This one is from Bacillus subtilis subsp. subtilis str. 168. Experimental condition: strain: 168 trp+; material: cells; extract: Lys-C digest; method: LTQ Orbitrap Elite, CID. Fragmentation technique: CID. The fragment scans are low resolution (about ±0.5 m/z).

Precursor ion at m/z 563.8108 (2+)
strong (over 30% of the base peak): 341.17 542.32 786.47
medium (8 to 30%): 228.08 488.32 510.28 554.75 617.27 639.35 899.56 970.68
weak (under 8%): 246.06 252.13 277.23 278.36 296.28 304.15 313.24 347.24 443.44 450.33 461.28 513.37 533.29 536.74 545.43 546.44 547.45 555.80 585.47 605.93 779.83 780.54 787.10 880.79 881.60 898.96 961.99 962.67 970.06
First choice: (carb)-IALFEYTVK (highly likely)
Modifications: carbamylation on the N-terminus
Elemental formula: C54H83N11O15
Error: +0.0 ppm
Share of listed intensity explained: 78%
Measured neutral mass: 1125.607 Da
Fragment annotation: 246.06: y2 +VK, 347.24: y3 +T, 510.28: y4 +Y, 639.35: y5 +E, 786.47: y6 +F, 899.56: y7 +L, 450.33: y7^2+, 970.68: y8 +A, 228.08: b2 +(carb)-IA, 341.17: b3 +L, 488.32: b4 +F, 617.27: b5 +E, 780.54: b6 +Y, 962.67: b8-18, 313.24: a3, 554.75: parent-18^2+